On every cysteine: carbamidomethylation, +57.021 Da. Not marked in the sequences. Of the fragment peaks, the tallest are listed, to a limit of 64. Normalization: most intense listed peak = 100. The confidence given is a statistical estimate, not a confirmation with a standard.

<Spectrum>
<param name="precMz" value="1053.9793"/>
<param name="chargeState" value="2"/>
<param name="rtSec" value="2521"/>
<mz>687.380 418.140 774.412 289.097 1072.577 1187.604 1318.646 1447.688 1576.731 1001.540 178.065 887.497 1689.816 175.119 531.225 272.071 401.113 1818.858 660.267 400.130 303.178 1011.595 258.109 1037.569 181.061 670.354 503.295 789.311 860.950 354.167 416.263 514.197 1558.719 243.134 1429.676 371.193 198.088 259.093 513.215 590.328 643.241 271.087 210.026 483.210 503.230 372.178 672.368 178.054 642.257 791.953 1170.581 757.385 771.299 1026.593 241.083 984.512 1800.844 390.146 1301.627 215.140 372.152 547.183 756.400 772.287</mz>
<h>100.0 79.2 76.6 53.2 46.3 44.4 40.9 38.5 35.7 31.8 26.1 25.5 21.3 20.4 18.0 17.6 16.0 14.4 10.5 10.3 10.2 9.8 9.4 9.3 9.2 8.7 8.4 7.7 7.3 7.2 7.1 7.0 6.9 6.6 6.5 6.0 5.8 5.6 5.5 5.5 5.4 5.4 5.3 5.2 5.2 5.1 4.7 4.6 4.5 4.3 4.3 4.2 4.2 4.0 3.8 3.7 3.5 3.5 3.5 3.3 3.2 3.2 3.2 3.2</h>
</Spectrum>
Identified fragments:
175.119,y1
215.140,int EL-CO
241.083,int EE-H2O
243.134,int EL
258.109,int QE
259.093,int EE
271.087,b2-H2O
272.071,b2-NH3
289.097,b2
303.178,y2
354.167,int ELE-H2O
371.193,int QEL
372.178,int ELE
390.146,a3
400.130,b3-H2O
401.113,b3-NH3
416.263,y3
418.140,b3
503.230,a4
503.295,y4
513.215,b4-H2O
514.197,b4-NH3
531.225,b4
590.328,y5
642.257,b5-H2O
643.241,b5-NH3
660.267,b5
670.354,y6-NH3
687.380,y6
756.400,y7-H2O
757.385,y7-NH3
771.299,b6-H2O
772.287,b6-NH3
774.412,y7
789.311,b6
887.497,y8
984.512,y9-NH3
1001.540,y9
1072.577,y10
1170.581,y11-NH3
1187.604,y11
1301.627,y12-NH3
1318.646,y12
1429.676,y13-H2O
1447.688,y13
1558.719,y14-H2O
1576.731,y14
1689.816,y15
1800.844,y16-H2O
1818.858,y16
Match: CQELEEMDANLSPSSLQR
Probability correct: 0.99
Modifications: only the fixed ones
Formula: C84H139N25O34S2
Theoretical neutral mass: 2105.9358 Da
Mass error: +3.9 ppm
Cleavages seen: 16 of 17
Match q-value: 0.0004
Protein match: Uncharacterized protein (NITINOP_0868, A0A0S4KN20)
Protein's organism: Candidatus Nitrospira
Neutral mass: 2105.944 Da

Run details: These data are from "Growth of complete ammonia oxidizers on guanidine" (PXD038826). Sample organism: Candidatus Nitrospira inopinata. Proteolysis: trypsin. Note that the data were acquired on Q Exactive HF with HCD fragmentation.